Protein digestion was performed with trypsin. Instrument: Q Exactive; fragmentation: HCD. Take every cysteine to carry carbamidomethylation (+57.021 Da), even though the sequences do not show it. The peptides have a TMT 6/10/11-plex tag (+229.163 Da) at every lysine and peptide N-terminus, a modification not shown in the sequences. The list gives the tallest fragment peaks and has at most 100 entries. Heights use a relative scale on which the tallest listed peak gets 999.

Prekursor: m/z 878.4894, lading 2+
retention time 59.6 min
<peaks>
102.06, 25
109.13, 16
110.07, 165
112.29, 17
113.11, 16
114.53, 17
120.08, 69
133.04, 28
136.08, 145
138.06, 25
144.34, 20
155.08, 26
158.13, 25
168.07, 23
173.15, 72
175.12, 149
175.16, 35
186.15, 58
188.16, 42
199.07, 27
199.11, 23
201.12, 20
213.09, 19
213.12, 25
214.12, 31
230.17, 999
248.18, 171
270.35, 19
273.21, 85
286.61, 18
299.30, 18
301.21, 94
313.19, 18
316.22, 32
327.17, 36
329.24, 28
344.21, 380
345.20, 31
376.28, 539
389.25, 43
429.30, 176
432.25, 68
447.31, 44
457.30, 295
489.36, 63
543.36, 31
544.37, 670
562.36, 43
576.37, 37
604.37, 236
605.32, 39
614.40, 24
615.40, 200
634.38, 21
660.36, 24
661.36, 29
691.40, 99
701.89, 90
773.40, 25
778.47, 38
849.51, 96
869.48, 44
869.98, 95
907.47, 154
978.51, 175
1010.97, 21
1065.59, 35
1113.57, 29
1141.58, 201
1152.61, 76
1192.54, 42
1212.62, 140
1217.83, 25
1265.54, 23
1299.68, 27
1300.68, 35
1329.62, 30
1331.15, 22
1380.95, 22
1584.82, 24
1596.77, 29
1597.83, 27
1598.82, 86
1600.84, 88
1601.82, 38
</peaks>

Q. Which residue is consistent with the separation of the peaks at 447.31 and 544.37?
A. It works out to 97.06, which fits proline (P) (residue mass 97.05).

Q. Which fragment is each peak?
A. 376.28 y(1)+ +K, 447.31 y(2)+ +A, 544.37 y(3)+ +P, 615.40 y(4)+ +A, 778.47 y(5)+ +Y, 849.51 y(6)+ +A, 1065.59 y(8)+ +SE, 1152.61 y(9)+ +S, 1299.68 y(10)+ +F, 344.21 b(1)+ +N, 457.30 b(2)+ +L, 604.37 b(3)+ +F, 691.40 b(4)+ +S, 907.47 b(6)+ +SE, 978.51 b(7)+ +A, 1141.58 b(8)+ +Y, 1212.62 b(9)+ +A, 316.22 a(1)+, 429.30 a(2)+, 576.37 a(3)+, 869.48 p-H2O++, 869.98 p-NH3++, 102.06 imm. E, 120.08 imm. F, 136.08 imm. Y, 230.17 intact tag, 1300.68 y(10)+ iso1

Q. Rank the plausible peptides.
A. NLFSSEAYAPAK
Chance of being right: 99%

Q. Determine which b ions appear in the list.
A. b1, b2, b3, b4, b6, b7, b8 and b9.

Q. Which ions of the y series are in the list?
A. y1, y2, y3, y4, y5, y6, y8, y9 and y10.

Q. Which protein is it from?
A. Serotransferrin (LOC106097915, I3JU26), residues 612 to 623 (shared; other genes: 2).

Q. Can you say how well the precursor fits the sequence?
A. The calculated m/z equals 878.4877; accordingly, the error equals +1.9 ppm.